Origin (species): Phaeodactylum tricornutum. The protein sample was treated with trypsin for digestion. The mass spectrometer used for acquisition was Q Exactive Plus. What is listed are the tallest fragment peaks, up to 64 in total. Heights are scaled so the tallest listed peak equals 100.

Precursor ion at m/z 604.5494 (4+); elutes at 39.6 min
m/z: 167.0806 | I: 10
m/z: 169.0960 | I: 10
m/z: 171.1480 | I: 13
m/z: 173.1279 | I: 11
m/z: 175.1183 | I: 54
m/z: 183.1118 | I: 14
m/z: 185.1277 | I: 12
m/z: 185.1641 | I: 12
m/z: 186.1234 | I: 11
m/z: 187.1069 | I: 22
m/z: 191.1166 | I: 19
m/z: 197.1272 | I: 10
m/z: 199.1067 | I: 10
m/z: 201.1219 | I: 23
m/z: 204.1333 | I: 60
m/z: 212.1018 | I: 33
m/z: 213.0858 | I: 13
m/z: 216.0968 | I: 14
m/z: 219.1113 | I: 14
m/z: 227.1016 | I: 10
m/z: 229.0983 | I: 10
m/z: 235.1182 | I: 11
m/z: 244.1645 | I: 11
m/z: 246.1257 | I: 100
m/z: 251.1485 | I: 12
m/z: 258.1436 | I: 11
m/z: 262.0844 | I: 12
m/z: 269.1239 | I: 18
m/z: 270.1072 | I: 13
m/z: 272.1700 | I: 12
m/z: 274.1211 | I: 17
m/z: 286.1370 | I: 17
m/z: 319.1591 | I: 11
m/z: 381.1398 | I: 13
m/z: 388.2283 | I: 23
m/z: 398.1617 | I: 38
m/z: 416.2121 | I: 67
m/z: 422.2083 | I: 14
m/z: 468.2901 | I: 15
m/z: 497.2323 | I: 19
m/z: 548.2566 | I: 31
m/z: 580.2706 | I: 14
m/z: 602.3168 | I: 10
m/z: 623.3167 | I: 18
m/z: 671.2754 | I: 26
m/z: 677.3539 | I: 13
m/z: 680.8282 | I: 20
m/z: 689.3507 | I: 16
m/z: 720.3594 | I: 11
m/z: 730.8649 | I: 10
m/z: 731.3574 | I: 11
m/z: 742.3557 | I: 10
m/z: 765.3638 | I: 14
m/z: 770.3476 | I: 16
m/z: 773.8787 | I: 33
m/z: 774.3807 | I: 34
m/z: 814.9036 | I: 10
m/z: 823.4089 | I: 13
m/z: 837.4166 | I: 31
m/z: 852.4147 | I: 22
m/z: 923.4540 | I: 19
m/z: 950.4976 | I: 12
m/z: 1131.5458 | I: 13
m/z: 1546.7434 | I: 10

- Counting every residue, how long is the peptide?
  Length: 23 residues.

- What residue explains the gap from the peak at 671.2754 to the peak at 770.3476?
  gap=99.0722; residue=valine (V); residue mass=99.0684

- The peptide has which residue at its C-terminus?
  Lysine, i.e. K.

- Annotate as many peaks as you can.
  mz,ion
204.1333,y2
319.1591,y3
416.2121,y4
837.4166,y8
950.4976,y9
623.3167,y12^2
680.8282,y13^2
1546.7434,y15
773.8787,y15^2
823.4089,y16^2
274.1211,b2
671.2754,b6
770.3476,b7
186.1234,y2-H2O
187.1069,y2-NH3
765.3638,y15-NH3^2
814.9036,y16-NH3^2
246.1257,a2
742.3557,a7
269.1239,internal-PNG
270.1072,internal-PDG
286.1370,internal-GEV
398.1617,internal-PNGE
497.2323,internal-PNGEV
774.3807,y15^2 iso1

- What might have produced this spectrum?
  C[+57.0215]LPNGEVVSVDGTHLGHNLPDGK
Conf.: 99%

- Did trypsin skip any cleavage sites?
  The peptide contains none.